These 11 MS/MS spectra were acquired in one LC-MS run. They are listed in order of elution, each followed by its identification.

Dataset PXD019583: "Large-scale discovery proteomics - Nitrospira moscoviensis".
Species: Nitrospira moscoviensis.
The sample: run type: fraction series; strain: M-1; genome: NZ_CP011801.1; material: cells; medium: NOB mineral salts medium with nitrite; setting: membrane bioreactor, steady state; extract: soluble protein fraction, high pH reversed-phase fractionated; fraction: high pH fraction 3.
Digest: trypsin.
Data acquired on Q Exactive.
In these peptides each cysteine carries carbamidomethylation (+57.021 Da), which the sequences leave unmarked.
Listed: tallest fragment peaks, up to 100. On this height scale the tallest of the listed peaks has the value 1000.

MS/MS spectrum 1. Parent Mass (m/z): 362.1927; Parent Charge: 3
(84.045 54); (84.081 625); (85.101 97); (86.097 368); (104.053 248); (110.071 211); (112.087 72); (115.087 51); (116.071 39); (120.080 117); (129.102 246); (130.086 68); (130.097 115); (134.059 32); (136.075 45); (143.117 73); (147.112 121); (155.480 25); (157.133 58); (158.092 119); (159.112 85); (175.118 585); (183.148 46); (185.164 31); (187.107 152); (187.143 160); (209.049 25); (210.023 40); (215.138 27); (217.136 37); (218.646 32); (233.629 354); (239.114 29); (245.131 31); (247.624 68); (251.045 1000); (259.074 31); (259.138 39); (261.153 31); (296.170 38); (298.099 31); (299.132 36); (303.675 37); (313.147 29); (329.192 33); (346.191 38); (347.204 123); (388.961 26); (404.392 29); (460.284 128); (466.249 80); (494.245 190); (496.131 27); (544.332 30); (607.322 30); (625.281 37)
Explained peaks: [(175.118, "y_1 +R"), (347.204, "y_3 +AT"), (460.284, "y_4 +L"), (296.170, "y_5++ +M"), (494.245, "b_4"), (247.624, "b_4++"), (625.281, "b_5 +M"), (313.147, "b_5++"), (158.092, "y_1-NH3"), (259.138, "y_2-NH3"), (239.114, "b_4-NH3++"), (329.192, "a_3"), (466.249, "a_4"), (84.045, "immonium E-H2O"), (86.097, "immonium L/I"), (104.053, "immonium M"), (110.071, "immonium H"), (112.087, "immonium R-NH3")]
ID: AREHMLATR
Assignment confidence: confident
Lower-ranked matches: none

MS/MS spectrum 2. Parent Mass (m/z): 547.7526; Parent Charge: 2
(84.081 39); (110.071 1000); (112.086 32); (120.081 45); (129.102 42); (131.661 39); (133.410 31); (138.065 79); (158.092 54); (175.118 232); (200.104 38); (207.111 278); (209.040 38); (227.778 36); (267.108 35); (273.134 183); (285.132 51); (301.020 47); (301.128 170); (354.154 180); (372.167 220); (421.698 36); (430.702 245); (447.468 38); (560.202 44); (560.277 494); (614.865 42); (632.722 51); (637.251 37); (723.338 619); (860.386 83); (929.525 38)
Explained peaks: [(175.118, "y_1 +R"), (560.277, "y_5"), (723.338, "y_6 +Y"), (430.702, "y_7++ +H"), (372.167, "b_3 +SFH"), (158.092, "y_1-NH3"), (421.698, "y_7-H2O++"), (354.154, "b_3-H2O"), (207.111, "a_2"), (200.104, "internal AQ"), (273.134, "internal HY-CO"), (285.132, "internal FH"), (301.128, "internal HY"), (110.071, "immonium H"), (112.086, "immonium R-NH3"), (120.081, "immonium F")]
ID: SFHYGAQER
Assignment confidence: confident
Lower-ranked matches: none

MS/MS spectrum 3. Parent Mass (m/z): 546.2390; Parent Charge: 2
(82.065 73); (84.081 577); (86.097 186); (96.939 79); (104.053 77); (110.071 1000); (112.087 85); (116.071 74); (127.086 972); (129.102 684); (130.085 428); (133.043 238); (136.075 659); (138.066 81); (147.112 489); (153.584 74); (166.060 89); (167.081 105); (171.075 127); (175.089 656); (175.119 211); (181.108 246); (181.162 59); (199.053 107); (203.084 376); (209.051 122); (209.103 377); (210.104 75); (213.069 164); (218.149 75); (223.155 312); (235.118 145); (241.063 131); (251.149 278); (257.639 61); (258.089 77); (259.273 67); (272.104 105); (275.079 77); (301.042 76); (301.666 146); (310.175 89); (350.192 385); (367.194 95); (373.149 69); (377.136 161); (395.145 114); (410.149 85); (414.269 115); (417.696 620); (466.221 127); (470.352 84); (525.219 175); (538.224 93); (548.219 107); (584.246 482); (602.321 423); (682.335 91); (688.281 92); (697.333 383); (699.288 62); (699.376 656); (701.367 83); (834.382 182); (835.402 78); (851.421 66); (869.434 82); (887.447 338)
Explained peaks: [(147.112, "y_1 +K"), (310.175, "y_2 +Y"), (367.194, "y_3 +G"), (584.246, "y_5 +GC"), (697.333, "y_6 +L"), (834.382, "y_7 +H"), (417.696, "y_7++"), (466.221, "y_8++ +P"), (258.089, "b_2 +CP"), (395.145, "b_3 +H"), (129.102, "y_1-H2O"), (130.085, "y_1-NH3"), (377.136, "b_3-H2O"), (133.043, "a_1"), (275.079, "internal GCG"), (84.081, "immonium K-NH3"), (86.097, "immonium L/I"), (110.071, "immonium H"), (136.075, "immonium Y")]
ID: CPHLGCGYK
Assignment confidence: confident
Lower-ranked matches: none

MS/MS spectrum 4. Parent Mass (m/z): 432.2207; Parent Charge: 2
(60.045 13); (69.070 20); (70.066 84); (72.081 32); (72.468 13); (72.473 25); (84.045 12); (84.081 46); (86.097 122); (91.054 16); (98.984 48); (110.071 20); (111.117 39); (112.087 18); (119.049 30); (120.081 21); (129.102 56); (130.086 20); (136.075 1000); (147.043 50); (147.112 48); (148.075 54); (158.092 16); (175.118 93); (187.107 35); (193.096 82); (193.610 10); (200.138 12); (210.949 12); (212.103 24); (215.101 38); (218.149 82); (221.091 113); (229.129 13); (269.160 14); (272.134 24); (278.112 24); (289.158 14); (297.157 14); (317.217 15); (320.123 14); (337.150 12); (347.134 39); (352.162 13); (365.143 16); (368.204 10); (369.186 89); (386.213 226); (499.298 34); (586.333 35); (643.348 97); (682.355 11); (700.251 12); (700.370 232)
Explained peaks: [(175.118, "y_1 +R"), (289.158, "y_2 +N"), (386.213, "y_3 +P"), (499.298, "y_4 +I"), (586.333, "y_5 +S"), (643.348, "y_6 +G"), (700.370, "y_7 +G"), (221.091, "b_2 +YG"), (278.112, "b_3 +G"), (365.143, "b_4 +S"), (158.092, "y_1-NH3"), (272.134, "y_2-NH3"), (368.204, "y_3-H2O"), (369.186, "y_3-NH3"), (682.355, "y_7-H2O"), (347.134, "b_4-H2O"), (193.096, "a_2"), (337.150, "a_4"), (212.103, "internal PN"), (60.045, "immonium S"), (70.066, "immonium P"), (86.097, "immonium L/I"), (112.087, "immonium R-NH3"), (136.075, "immonium Y")]
ID: YGGSIPNR
Assignment confidence: confident
Lower-ranked matches: none

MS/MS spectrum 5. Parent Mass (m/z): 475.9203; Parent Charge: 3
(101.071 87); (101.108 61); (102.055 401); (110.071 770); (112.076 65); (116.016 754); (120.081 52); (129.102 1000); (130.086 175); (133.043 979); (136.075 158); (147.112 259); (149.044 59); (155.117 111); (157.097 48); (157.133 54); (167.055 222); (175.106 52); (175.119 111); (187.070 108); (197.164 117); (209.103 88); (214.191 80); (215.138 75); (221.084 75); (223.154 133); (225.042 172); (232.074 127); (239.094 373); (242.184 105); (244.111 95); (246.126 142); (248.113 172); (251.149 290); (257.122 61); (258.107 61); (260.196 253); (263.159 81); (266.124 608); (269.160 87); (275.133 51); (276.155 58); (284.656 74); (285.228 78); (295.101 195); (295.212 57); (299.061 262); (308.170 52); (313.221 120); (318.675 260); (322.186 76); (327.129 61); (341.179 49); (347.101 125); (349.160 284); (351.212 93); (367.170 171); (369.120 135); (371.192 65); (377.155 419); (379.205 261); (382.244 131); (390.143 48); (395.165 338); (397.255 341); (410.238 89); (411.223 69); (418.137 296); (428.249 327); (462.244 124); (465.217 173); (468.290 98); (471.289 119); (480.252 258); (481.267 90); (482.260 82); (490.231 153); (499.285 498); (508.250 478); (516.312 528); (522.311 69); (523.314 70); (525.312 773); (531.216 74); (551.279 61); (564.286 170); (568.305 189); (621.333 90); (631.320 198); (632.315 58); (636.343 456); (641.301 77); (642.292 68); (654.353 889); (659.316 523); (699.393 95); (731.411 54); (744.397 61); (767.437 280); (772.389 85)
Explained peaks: [(147.112, "y_1 +K"), (481.267, "y_9++"), (209.103, "b_2 +HA"), (266.124, "b_3 +G"), (465.217, "b_5 +AQ"), (564.286, "b_6 +V"), (129.102, "y_1-H2O"), (130.086, "y_1-NH3"), (248.113, "b_3-H2O"), (480.252, "b_10-NH3++"), (631.320, "b_13-H2O++"), (101.071, "immonium Q"), (101.108, "immonium K"), (110.071, "immonium H")]
ID: HAGAQVVVVDM[+15.9949]GVK
Assignment confidence: probable
Lower-ranked matches: none

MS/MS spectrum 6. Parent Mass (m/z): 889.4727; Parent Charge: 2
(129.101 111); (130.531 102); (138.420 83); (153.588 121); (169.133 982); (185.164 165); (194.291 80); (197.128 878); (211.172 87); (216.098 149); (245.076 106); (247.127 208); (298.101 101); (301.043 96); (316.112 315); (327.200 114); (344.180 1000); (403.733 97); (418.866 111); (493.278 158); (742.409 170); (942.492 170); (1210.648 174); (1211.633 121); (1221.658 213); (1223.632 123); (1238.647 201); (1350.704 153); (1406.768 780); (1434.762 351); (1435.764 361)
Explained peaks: [(247.127, "y_2 +VE"), (344.180, "y_3 +P"), (1221.658, "y_13"), (1350.704, "y_14 +E"), (327.200, "b_3 +VLN"), (942.492, "b_9"), (1238.647, "b_13"), (1434.762, "b_15 +PV"), (185.164, "a_2"), (1210.648, "a_13"), (1406.768, "a_15"), (1435.764, "b_15 iso1")]
ID: VLNTEAASRPAGAPVPVE
Assignment confidence: probable
Lower-ranked matches: none

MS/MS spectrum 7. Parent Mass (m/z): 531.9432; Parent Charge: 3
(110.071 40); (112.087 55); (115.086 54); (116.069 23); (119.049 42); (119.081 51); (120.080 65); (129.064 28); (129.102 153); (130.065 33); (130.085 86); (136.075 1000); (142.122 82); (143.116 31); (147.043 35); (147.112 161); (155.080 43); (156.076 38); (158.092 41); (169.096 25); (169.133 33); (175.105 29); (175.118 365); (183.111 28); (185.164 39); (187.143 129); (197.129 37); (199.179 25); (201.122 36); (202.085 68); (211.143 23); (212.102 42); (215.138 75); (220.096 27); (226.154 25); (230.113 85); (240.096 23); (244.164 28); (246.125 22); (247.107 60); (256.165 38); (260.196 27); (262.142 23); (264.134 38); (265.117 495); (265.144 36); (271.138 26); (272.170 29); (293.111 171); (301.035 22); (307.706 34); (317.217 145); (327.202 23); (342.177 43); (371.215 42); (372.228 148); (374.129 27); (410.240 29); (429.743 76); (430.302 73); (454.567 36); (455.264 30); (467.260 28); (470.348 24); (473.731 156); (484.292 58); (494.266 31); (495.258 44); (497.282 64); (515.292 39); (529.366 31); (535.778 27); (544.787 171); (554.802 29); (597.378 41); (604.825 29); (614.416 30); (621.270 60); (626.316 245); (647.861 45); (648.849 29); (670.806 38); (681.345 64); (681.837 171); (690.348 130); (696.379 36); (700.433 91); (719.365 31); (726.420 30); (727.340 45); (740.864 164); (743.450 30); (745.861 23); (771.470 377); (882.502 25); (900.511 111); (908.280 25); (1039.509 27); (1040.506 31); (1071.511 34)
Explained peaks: [(175.118, "y_1 +R"), (614.416, "y_5"), (307.706, "y_5++"), (743.450, "y_6 +E"), (372.228, "y_6++"), (429.743, "y_7++ +D"), (494.266, "y_8++ +E"), (544.787, "y_9++ +T"), (626.316, "y_10++ +Y"), (690.348, "y_11++ +Q"), (740.864, "y_12++ +T"), (215.138, "b_2 +IT"), (158.092, "y_1-NH3"), (371.215, "y_3-NH3"), (484.292, "y_4-NH3"), (597.378, "y_5-NH3"), (726.420, "y_6-NH3"), (535.778, "y_9-H2O++"), (681.345, "y_11-H2O++"), (681.837, "y_11-NH3++"), (197.129, "b_2-H2O"), (187.143, "a_2"), (212.102, "internal TQ-H2O"), (230.113, "internal TQ"), (247.107, "internal YT-H2O"), (265.117, "internal YT"), (112.087, "immonium R-NH3"), (136.075, "immonium Y")]
ID: ITQYTEDELLGRR
Assignment confidence: confident
Lower-ranked matches: none

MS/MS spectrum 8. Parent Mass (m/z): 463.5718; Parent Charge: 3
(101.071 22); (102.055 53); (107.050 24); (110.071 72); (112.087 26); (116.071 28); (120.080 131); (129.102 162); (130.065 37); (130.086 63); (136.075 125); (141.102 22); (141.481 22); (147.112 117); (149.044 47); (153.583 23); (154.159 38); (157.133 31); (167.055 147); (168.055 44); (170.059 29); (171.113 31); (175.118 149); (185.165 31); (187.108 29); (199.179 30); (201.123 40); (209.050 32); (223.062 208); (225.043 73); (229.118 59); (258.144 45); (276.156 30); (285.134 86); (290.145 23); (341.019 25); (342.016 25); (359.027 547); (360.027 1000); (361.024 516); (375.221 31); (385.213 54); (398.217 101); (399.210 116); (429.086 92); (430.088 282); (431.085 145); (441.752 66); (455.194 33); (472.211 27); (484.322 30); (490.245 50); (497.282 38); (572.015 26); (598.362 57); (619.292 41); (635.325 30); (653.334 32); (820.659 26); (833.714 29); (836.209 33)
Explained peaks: [(147.112, "y_1 +K"), (276.156, "y_2 +E"), (375.221, "y_3 +V"), (490.245, "y_4 +D"), (619.292, "y_5 +E"), (285.134, "b_2 +FH"), (398.217, "b_3 +L"), (497.282, "b_4 +V"), (129.102, "y_1-H2O"), (130.086, "y_1-NH3"), (258.144, "y_2-H2O"), (653.334, "b_6-H2O"), (102.055, "immonium E"), (110.071, "immonium H"), (120.080, "immonium F")]
ID: FHLVSSVEDVEK
Assignment confidence: probable
Lower-ranked matches: none

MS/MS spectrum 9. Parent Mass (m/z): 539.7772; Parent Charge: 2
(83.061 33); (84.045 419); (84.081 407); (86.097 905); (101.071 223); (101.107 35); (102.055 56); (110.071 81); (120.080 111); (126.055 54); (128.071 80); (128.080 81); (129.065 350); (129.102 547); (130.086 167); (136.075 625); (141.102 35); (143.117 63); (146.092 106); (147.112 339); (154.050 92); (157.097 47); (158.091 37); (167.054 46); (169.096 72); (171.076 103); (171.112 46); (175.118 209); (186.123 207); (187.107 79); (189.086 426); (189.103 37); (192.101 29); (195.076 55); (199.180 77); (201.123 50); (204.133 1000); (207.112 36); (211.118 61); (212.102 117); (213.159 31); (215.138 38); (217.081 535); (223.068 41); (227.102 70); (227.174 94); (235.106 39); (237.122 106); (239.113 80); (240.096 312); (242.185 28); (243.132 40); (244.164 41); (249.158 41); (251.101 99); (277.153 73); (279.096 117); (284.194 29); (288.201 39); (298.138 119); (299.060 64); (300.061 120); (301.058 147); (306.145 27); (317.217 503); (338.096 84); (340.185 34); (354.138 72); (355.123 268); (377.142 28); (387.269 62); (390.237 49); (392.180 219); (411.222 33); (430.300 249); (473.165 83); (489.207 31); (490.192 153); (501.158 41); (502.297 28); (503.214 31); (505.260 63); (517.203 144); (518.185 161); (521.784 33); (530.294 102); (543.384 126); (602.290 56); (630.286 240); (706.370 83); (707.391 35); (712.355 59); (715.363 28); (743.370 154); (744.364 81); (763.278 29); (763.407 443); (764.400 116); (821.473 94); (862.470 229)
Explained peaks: [(175.118, "y_1 +R"), (288.201, "y_2 +I"), (387.269, "y_3 +V"), (502.297, "y_4 +D"), (763.407, "y_7 +GGF"), (862.470, "y_8 +V"), (217.081, "b_2 +SE"), (158.091, "y_1-NH3"), (298.138, "b_3-H2O"), (189.086, "a_2"), (377.142, "internal GGFD"), (84.045, "immonium E-H2O"), (86.097, "immonium L/I"), (102.055, "immonium E"), (120.080, "immonium F")]
ID: SEVGGFDVIR
Assignment confidence: confident
Lower-ranked matches: none
Apparently also in the isolation window: QQDYLLLGK, charge 2, m/z 539.30; its peaks: y_1 147.112, y_2 204.133, y_3 317.217, y_4 430.300, y_5 543.384, y_7 821.473

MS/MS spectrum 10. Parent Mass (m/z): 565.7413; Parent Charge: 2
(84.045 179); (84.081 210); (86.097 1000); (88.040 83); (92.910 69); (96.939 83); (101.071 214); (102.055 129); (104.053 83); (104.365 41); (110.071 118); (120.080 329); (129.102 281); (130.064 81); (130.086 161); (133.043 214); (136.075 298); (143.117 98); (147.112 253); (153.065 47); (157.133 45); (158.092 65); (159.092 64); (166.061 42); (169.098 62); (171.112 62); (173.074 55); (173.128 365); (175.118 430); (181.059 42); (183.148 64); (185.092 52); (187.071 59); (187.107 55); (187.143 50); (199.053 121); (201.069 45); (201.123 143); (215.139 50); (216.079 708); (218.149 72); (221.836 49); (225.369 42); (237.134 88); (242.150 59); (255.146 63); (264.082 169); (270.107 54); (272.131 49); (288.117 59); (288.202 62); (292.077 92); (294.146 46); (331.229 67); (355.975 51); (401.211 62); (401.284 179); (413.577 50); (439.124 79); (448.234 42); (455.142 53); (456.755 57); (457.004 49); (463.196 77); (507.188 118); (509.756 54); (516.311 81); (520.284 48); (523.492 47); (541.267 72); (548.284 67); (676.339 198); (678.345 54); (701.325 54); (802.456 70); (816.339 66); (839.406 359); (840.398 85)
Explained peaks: [(175.118, "y_1 +R"), (288.202, "y_2 +L"), (401.284, "y_3 +I"), (516.311, "y_4 +D"), (676.339, "y_5 +C"), (839.406, "y_6 +Y"), (292.077, "b_2 +CM"), (455.142, "b_3 +Y"), (158.092, "y_1-NH3"), (133.043, "a_1"), (264.082, "a_2"), (439.124, "internal YCD"), (86.097, "immonium L/I"), (88.040, "immonium D"), (104.053, "immonium M"), (136.075, "immonium Y")]
ID: CMYCDILR
Assignment confidence: confident
Lower-ranked matches: none

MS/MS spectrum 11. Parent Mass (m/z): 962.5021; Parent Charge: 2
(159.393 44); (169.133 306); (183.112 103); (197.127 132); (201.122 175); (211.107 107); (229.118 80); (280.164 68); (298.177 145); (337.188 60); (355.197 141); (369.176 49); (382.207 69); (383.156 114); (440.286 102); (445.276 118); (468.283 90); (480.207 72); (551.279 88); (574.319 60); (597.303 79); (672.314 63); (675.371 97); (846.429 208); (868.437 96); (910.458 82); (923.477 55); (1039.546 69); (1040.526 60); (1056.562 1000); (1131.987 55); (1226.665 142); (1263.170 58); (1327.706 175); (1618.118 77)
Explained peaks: [(445.276, "y_4"), (574.319, "y_5 +E"), (675.371, "y_6 +T"), (846.429, "y_8 +GN"), (1056.562, "y_10 +PI"), (1226.665, "y_12 +GI"), (1327.706, "y_13 +T"), (229.118, "b_2 +EV"), (868.437, "b_9"), (1039.546, "y_10-NH3"), (211.107, "b_2-H2O"), (383.156, "b_4-H2O"), (480.207, "b_5-H2O"), (201.122, "a_2"), (169.133, "internal PV-CO"), (197.127, "internal PV"), (280.164, "internal PVT-H2O"), (298.177, "internal PVT"), (355.197, "internal PVTG"), (369.176, "internal VGDP"), (382.207, "internal PIGN"), (468.283, "internal PVTGI")]
ID: EVGDPVTGIPIGNTEANLK
Assignment confidence: probable
Lower-ranked matches: none